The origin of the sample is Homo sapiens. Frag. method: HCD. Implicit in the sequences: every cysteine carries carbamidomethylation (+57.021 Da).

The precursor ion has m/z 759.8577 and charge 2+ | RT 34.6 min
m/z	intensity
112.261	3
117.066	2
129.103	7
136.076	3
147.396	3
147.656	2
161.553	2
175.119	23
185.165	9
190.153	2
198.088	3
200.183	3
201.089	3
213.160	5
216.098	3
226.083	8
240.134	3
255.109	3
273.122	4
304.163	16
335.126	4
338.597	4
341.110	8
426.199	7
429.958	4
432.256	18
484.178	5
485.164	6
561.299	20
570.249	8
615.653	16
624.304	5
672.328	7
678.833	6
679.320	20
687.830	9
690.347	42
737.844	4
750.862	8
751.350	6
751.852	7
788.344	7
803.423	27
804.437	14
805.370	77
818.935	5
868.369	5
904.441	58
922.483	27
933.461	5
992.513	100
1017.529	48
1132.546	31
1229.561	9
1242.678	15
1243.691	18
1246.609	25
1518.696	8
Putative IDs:
  GSQNDLVDEEKER	0.99
Cleavages seen: 11 of 12
Protein: Protein THEMIS (THEMIS, Q8N1K5)
Protein positions: 610-622
Neutral mass: 1517.701 Da
Order not shown by the fragments: G1-S2
Peaks accounted for: a2 117.066, y1 175.119, internal LV-CO 185.165, internal SQ-H2O 198.088, internal LV 213.160, internal SQ 216.098, b3-H2O 255.109, b3 273.122, y2 304.163, y3 432.256, b5-H2O 484.178, b5-NH3 485.164, y4 561.299, y5-H2O 672.328, y11-H2O++ 678.833, y11-NH3++ 679.320, y11++ 687.830, y5 690.347, precursor-H2O++ 750.862, precursor-NH3++ 751.350, precursor-NH3++ isotope 751.852, y6-NH3 788.344, y6 805.370, y7 904.441, y8 1017.529, y9 1132.546, y10-NH3 1229.561, y10 1246.609